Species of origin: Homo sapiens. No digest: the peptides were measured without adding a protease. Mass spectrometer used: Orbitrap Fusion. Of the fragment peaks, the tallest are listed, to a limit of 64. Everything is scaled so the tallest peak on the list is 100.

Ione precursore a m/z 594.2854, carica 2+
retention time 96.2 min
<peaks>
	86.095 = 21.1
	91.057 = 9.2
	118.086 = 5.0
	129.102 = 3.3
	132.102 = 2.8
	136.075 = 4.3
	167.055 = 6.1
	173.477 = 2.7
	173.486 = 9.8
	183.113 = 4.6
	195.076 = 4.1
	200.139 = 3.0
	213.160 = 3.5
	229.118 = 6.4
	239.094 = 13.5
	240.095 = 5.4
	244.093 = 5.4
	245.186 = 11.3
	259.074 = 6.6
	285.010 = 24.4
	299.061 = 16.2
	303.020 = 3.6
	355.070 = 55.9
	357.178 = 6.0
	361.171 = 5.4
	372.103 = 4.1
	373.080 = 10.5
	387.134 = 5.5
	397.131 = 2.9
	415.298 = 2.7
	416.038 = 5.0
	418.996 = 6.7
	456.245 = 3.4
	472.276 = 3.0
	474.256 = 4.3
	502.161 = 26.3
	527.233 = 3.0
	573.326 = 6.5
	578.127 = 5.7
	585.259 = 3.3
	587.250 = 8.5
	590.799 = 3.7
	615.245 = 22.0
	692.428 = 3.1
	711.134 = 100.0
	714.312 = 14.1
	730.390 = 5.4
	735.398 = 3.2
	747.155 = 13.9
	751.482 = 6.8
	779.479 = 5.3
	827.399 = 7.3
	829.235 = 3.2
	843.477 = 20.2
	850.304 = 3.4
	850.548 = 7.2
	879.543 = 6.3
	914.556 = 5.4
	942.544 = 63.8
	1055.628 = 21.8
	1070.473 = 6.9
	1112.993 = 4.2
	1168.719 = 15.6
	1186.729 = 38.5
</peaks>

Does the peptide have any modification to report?
Reportable modification: yes; cyclisation to pyroglutamate on the N-terminus and oxidation on M2.

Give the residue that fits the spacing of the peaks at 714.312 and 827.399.
The residue mass of leucine or isoleucine (L/I) is 113.084, which matches the gap of 113.087.

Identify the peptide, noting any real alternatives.
[Gln->pyro-Glu]-QM[Oxidation]QDIVLNEV (firm)

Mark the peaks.
118.086 (y1), 361.171 (y3), 474.256 (y4), 573.326 (y5), 259.074 (b2), 387.134 (b3), 502.161 (b4), 615.245 (b5), 714.312 (b6), 827.399 (b7), 1070.473 (b9), 229.118 (y2-H2O), 456.245 (y4-H2O), 195.076 (b2-CH4SO), 587.250 (a5), 86.095 (immonium L/I)

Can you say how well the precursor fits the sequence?
Taking 594.2843 as the calculated m/z, the error equals +1.9 ppm.

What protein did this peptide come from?
DNA polymerase beta (POLB, P06746), residues 157 to 166.

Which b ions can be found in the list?
b2, b3, b4, b5, b6, b7 and b9.

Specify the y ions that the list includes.
y1, y3, y4 and y5.